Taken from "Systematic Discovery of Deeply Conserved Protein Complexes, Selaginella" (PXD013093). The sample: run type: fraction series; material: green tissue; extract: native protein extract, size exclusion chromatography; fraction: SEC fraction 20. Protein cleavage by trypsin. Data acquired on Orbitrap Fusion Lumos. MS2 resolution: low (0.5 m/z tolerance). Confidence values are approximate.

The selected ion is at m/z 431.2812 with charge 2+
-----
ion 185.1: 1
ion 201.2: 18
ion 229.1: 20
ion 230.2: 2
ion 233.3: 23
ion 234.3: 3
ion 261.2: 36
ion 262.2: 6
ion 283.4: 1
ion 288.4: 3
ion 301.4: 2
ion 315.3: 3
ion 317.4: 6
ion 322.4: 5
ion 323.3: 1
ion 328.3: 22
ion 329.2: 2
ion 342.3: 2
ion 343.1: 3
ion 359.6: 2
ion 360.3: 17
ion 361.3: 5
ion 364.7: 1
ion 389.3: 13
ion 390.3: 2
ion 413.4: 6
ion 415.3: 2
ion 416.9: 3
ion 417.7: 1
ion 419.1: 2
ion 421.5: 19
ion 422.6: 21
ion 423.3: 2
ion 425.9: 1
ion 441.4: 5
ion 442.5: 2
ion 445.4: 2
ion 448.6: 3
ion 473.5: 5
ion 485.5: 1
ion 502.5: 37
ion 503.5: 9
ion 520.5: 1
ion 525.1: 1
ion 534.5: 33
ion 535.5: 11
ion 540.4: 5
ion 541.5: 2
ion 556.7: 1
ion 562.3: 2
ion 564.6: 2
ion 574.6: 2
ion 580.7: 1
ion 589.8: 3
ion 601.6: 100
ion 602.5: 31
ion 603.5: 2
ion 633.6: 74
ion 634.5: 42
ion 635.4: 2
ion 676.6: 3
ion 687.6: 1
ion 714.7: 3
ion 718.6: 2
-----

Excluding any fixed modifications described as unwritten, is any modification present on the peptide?
No.

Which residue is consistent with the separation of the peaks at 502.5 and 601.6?
A gap of 99.1 fits valine (V), residue mass 99.1.

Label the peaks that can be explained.
601.6 (y(5)), 502.5 (y(4)), 261.2 (b(2)), 602.5 (y(5) 13C), 233.3 (a(2)), 422.6 (parent-H2O^2+), 360.3 (b(3)), 389.3 (y(3)), 503.5 (y(4) 13C), 473.5 (b(4)), 361.3 (b(3) 13C), 288.4 (y(2)), 390.3 (y(3) 13C)

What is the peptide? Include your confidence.
1) LFVLTIR - 95%

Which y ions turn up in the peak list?
y2, y3, y4 and y5.

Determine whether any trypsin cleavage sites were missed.
No.